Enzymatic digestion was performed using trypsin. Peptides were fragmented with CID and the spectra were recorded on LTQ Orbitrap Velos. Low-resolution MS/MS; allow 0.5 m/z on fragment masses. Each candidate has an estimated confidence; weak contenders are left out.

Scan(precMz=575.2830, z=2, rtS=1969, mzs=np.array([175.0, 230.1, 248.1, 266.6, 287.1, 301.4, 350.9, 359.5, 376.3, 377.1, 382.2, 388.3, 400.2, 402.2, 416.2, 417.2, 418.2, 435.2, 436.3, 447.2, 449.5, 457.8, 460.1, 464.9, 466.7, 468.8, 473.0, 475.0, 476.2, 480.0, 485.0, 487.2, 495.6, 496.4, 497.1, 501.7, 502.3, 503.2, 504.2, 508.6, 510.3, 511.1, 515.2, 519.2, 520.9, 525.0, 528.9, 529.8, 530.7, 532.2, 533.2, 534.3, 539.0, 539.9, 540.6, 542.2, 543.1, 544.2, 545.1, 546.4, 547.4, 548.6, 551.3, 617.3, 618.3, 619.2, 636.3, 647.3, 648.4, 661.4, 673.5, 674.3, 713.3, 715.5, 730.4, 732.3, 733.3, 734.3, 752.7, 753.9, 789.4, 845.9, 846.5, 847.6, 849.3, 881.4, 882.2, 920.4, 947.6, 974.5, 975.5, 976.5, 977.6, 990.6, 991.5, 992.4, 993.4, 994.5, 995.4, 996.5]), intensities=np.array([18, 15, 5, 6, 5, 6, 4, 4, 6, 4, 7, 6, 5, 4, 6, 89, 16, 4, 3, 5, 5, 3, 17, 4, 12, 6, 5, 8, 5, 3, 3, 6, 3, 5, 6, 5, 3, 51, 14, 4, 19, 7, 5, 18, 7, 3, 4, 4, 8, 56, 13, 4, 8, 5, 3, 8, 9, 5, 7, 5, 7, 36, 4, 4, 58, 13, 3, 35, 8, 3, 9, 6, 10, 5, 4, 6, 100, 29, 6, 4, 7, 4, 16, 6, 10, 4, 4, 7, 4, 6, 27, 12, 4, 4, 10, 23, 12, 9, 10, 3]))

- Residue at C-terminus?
  R = arginine.

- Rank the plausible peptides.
  [TMT6plex]-ASDDDLER (99%)

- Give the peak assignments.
  175.0 -> y1 | 287.1 -> y2-NH3 | 388.3 -> b2 | 400.2 -> y3-NH3 | 417.2 -> y3 | 418.2 -> y3 13C | 503.2 -> b3 | 504.2 -> b3 13C | 515.2 -> y4-NH3 | 532.2 -> y4 | 533.2 -> y4 13C | 618.3 -> b4 | 619.2 -> b4 13C | 647.3 -> y5 | 648.4 -> y5 13C | 733.3 -> b5 | 734.3 -> b5 13C | 849.3 -> y7 | 975.5 -> b7 | 976.5 -> b7 13C

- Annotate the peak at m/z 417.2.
  At m/z 417.2 the ion is y3, which denotes the last 3 residues (LER), charge 1+.